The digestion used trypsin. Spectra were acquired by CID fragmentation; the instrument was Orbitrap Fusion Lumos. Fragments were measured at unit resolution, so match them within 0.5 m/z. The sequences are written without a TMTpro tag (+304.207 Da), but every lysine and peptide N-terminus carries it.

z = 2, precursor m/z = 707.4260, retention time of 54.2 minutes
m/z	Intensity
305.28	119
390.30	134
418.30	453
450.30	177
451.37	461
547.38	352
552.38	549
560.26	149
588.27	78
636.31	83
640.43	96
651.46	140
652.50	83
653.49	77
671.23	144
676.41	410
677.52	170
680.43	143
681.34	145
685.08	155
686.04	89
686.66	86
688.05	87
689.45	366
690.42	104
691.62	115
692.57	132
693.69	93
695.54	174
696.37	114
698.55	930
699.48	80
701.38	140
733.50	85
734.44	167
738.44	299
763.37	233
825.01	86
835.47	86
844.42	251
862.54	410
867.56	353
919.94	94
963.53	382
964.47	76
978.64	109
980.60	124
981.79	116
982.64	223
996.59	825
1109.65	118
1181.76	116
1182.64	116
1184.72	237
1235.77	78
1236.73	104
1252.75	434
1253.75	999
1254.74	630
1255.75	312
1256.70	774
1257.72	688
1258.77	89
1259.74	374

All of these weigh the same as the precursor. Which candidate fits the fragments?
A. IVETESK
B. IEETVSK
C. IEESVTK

Choose C, IEESVTK.

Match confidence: high
Matched peaks: 390.30 a1, 418.30 b1, 451.37 y1, 547.38 b2, 552.38 y2, 651.46 y3, 676.41 b3, 677.52 b3+i, 698.55 precursor-H2O^2, 738.44 y4, 763.37 b4, 844.42 b5-H2O, 862.54 b5, 867.56 y5, 963.53 b6, 964.47 b6+i, 996.59 y6